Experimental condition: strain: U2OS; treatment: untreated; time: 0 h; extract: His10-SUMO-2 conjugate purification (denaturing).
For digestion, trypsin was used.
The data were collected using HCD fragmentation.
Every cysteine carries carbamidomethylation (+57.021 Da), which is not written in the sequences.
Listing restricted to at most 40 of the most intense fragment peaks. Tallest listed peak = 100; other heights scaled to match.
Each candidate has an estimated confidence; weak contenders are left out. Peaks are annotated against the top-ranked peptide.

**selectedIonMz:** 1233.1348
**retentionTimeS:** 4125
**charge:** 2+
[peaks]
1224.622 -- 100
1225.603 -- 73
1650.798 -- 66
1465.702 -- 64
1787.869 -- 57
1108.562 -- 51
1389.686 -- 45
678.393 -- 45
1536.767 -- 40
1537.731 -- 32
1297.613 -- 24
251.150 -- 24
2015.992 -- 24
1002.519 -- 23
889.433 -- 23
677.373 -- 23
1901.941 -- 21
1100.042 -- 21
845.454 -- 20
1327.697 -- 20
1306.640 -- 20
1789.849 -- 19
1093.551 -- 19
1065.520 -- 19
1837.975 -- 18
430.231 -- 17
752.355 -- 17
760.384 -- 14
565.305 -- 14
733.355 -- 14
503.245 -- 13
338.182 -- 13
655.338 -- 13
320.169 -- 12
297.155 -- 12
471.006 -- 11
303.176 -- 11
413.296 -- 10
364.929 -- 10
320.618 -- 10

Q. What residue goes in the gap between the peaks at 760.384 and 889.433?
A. The distance between the peaks is 129.049, which fits the residue mass of glutamate (E), 129.043.

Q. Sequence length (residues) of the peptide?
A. A total of 21 residues.

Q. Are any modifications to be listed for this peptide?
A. Modifications to report: none.

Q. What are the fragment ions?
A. 303.18 y2 +QR, 760.38 y6, 889.43 y7 +E, 1002.52 y8 +L, 1389.69 y12, 1536.77 y13 +F, 1650.80 y14 +N, 1787.87 y15 +H, 251.15 b2 +IH, 338.18 b3 +S, 565.31 b5 +IN, 678.39 b6 +L, 320.17 b3-H2O, 2015.99 b18-H2O, 1224.62 prec-NH3(2+)

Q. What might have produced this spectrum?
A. IHSINLHNFSNSVLETLNEQR (confident, 99%)